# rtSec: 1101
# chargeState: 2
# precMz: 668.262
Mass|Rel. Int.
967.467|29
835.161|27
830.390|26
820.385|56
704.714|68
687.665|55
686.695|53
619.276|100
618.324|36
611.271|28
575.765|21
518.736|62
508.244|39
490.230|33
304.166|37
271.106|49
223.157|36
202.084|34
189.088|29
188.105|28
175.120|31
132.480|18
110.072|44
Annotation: 175.12 -> y1; 304.17 -> y2; 490.23 -> y4; 618.32 -> y5; 820.39 -> y7; 202.08 -> b2; 575.77 -> y10-H3PO4(2+); 271.11 -> b3-H3PO4; 619.28 -> precursor-H3PO4(2+)
Candidate: SNS(ph)FSDKGEER
Match probability: 99%
Modifications: phosphorylation on S3; Share of listed intensity explained: 42%; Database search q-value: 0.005; Protein match: Cytoplasmic dynein 2 intermediate chain 1 (DYNC2I1, Q8WVS4); Residues: 245-255; Taxon: Homo sapiens; Measured neutral mass: 1334.509 Da; Residues the ladder does not order: S1-N2, S3-F4, S5-D6, G8-E9

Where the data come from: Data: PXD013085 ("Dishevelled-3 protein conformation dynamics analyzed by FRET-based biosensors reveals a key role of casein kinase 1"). Sampled organism(s): Homo sapiens. The enzyme used for digestion was trypsin. Fragmentation was carried out by HCD.